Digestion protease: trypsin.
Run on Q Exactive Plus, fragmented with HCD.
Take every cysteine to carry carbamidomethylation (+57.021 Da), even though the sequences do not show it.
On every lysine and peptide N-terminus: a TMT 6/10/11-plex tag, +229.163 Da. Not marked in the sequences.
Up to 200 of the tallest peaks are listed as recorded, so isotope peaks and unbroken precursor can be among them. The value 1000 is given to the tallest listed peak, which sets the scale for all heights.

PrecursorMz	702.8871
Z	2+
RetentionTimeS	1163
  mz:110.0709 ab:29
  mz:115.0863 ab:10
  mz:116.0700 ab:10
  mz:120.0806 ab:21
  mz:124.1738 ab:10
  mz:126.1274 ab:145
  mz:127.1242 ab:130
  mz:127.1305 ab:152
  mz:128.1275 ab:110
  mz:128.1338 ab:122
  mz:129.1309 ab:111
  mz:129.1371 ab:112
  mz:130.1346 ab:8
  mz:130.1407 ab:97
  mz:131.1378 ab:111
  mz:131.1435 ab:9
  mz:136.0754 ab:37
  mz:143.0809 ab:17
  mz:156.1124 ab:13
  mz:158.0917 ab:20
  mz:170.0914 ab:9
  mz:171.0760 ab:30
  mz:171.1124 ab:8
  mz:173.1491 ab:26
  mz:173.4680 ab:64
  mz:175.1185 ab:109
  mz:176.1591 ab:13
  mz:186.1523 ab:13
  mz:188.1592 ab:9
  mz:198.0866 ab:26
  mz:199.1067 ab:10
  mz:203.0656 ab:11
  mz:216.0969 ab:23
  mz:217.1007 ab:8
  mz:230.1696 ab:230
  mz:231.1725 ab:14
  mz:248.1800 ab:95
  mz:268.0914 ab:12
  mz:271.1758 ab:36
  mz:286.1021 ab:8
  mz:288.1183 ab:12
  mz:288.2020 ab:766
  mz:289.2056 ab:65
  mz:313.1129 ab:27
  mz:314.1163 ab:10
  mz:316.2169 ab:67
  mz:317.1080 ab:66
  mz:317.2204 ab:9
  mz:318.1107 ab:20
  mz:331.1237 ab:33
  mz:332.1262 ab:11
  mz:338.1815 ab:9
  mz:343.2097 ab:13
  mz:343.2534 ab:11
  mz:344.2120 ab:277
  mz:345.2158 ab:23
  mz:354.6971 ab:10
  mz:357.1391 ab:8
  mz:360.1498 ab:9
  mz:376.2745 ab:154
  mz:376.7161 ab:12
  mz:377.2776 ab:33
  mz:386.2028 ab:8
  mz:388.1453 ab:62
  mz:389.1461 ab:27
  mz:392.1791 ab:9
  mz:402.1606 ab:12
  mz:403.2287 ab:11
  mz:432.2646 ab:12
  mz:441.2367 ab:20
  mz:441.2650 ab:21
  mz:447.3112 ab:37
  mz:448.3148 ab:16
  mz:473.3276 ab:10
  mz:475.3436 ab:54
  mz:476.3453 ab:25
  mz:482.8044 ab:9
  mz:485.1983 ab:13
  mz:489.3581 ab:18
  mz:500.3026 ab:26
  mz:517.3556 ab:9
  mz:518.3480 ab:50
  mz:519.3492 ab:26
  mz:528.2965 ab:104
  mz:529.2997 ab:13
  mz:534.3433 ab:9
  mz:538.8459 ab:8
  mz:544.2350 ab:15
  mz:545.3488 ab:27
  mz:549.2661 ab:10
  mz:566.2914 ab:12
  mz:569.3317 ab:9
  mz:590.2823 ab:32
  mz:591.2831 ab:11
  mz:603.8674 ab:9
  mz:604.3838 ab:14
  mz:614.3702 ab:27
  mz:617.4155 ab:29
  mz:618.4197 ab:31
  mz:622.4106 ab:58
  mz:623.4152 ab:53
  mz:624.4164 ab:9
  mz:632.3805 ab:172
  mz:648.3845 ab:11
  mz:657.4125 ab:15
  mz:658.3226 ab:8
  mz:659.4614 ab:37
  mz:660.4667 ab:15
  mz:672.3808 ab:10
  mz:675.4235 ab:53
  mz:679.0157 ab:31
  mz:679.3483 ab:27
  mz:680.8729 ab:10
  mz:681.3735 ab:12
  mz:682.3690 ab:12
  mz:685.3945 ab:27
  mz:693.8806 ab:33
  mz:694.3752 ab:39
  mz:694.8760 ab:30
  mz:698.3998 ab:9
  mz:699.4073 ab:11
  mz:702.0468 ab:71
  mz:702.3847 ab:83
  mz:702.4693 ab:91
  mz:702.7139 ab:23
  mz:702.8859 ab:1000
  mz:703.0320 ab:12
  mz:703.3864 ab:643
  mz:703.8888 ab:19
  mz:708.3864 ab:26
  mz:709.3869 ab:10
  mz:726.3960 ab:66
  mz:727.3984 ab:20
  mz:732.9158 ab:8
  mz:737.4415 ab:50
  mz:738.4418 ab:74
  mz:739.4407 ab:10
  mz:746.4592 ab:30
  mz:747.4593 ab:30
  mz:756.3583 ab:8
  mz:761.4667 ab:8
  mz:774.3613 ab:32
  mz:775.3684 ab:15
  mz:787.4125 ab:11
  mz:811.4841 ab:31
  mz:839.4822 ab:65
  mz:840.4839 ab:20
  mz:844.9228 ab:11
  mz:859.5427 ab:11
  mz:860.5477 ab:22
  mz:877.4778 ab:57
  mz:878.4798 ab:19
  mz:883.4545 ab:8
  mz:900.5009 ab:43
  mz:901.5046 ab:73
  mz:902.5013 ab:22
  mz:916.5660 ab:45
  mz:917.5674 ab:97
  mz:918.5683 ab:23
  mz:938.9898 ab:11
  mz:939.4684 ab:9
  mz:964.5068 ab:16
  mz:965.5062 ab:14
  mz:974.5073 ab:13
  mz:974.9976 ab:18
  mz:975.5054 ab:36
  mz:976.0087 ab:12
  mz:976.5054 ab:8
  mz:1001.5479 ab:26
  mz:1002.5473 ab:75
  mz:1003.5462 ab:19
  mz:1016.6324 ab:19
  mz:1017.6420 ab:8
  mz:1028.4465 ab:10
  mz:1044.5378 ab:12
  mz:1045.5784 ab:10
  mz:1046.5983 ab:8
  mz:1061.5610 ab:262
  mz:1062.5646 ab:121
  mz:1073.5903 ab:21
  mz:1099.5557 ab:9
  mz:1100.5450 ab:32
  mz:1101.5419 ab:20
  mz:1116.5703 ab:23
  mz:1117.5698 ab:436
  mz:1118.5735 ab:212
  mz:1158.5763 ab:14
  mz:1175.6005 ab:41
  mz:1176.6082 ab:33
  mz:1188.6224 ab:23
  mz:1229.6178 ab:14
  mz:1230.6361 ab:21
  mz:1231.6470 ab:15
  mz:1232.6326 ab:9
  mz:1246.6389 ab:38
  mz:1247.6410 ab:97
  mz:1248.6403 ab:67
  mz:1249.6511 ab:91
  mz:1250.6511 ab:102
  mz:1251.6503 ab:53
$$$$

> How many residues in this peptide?
Length: 10 residues.

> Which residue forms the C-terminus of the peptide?
Arginine (R)

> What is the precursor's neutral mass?
1403.760 Da, which is the difference m/z − 1.00728 multiplied by 2.

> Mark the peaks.
tag reporter = 126.1274, tag reporter = 127.1242, tag reporter = 127.1305, tag reporter = 128.1275, tag reporter = 128.1338, tag reporter = 129.1309, tag reporter = 129.1371, tag reporter = 130.1346, tag reporter = 130.1407, tag reporter = 131.1378, tag reporter = 131.1435, immonium Y = 136.0754, y1-NH3 = 158.0917, int PT-CO = 171.1124, y1 = 175.1185, int PT = 199.1067, whole tag = 230.1696, whole tag iso1 = 231.1725, y2-NH3 = 271.1758, y2 = 288.2020, y2 iso1 = 289.2056, a1 = 316.2169, a1 iso1 = 317.2204, b1 = 344.2120, b1 iso1 = 345.2158, y3-NH3 = 386.2028, int IYD = 392.1791, y3 = 403.2287, b2 = 441.2650, a3 = 500.3026, b3 = 528.2965, b3 iso1 = 529.2997, y4-NH3 = 549.2661, y4 = 566.2914, int PTIYD = 590.2823, int PTIYD iso1 = 591.2831, parent-H2O 2+ = 693.8806, parent-NH3 2+ = 694.3752, parent-NH3 2+ iso1 = 694.8760, a5 = 698.3998, parent 2+ = 702.8859, parent 2+ iso1 = 703.3864, parent 2+ iso2 = 703.8888, b5-H2O = 708.3864, b5-H2O iso1 = 709.3869, b5 = 726.3960, b5 iso1 = 727.3984, a6 = 811.4841, b6 = 839.4822, b6 iso1 = 840.4839, y7 = 877.4778, y7 iso1 = 878.4798, y8 = 964.5068, y8 iso1 = 965.5062, b7 = 1002.5473, b7 iso1 = 1003.5462, y9-NH3 = 1044.5378, y9 = 1061.5610, y9 iso1 = 1062.5646, b8-H2O = 1099.5557, b8-NH3 = 1100.5450, b8-NH3 iso1 = 1101.5419, b8 = 1117.5698, b8 iso1 = 1118.5735

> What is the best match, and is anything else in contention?
NPSPTIYDIR [confident]